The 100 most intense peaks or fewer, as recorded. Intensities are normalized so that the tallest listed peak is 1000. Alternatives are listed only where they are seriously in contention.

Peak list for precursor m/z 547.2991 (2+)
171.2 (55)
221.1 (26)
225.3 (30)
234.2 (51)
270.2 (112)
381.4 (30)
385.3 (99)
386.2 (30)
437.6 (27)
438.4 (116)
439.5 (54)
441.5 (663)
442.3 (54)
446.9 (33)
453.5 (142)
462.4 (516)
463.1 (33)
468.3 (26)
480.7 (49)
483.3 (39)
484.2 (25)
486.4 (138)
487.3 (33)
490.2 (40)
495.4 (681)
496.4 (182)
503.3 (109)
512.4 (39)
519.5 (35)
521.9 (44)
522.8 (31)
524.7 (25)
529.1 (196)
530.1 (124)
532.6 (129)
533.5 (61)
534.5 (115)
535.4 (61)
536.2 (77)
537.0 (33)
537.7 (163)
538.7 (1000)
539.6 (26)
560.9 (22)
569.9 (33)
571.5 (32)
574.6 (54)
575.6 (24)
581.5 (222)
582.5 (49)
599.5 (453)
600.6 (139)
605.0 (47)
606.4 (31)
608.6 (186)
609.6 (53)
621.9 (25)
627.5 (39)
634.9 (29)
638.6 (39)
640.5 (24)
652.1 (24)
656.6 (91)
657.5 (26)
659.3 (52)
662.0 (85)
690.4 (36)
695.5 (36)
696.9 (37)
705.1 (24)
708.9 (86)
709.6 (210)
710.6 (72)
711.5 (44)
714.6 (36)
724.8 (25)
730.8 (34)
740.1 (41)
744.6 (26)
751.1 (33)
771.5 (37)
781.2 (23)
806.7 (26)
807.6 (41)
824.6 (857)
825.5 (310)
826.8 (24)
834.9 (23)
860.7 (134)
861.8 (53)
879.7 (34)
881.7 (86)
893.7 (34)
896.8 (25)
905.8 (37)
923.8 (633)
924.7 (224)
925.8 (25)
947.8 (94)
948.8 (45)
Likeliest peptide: GLVDTLGGFSK (99%)
Modified residues: none; Molecular formula: C49H80N12O16; Monoisotopic mass: 1092.5815 Da; Bonds covered: 8 of 10; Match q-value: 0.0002; Observed mass: 1092.584 Da; Order not shown by the fragments: G1-L2, S10-K11
Fragment ions: p-H2O(2+) = 538.7, y8 = 824.6, y5 = 495.4, y9 = 923.8, y9(2+) = 462.4, b6 = 599.5, y8 isotope = 825.5, y9 isotope = 924.7, b6-H2O = 581.5, y7 = 709.6, y6 = 608.6, y5 isotope = 496.4, y9-H2O(2+) = 453.5, b6 isotope = 600.6, b5 = 486.4, b9 = 860.7, y4 = 438.4, b3 = 270.2, b4 = 385.3, b7 = 656.6, y7 isotope = 710.6, b2 = 171.2, y6 isotope = 609.6, b9 isotope = 861.8, b6-H2O isotope = 582.5, y8-NH3 = 807.6, b8-H2O = 695.5, b5 isotope = 487.3, y3 = 381.4, b4 isotope = 386.2, b7 isotope = 657.5

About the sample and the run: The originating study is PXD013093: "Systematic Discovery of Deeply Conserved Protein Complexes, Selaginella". Material from Selaginella moellendorffii was analysed. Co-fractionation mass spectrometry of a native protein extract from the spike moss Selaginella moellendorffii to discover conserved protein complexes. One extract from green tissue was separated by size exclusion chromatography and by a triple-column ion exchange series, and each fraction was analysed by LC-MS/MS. Digest: trypsin. Measured on Orbitrap Fusion Lumos. Fragment tolerance: 0.5 m/z.